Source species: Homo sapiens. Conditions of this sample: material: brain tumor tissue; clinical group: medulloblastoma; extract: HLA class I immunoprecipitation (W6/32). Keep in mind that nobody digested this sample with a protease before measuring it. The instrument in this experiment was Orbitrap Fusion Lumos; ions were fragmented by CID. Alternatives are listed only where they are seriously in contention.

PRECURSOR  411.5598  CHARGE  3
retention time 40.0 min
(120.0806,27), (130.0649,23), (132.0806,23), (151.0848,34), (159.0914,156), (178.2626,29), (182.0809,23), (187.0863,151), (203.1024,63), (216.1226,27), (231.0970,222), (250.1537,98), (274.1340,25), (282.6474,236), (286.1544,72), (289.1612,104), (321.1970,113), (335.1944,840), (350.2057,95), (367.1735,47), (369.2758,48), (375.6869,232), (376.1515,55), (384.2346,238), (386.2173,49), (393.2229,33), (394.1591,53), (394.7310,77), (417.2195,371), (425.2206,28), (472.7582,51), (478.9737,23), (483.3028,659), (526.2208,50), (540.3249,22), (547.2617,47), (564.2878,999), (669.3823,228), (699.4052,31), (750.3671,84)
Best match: RVQVWFQNR 0.98
Modified residues: none; Calculated monoisotopic mass: 1231.6574 Da; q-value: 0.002; Measured neutral mass: 1231.658 Da
Ion assignments:
b2-NH3++: 120.0806
imm W: 159.0914
y4-NH3++: 274.1340
y4++: 282.6474
internal VW: 286.1544
y2: 289.1612
b5++: 335.1944
y5-NH3++: 367.1735
y5++: 375.6869
b3: 384.2346
y3: 417.2195
y6++: 425.2206
b7++: 472.7582
b4: 483.3028
y4-NH3: 547.2617
y4: 564.2878
b5: 669.3823
y5: 750.3671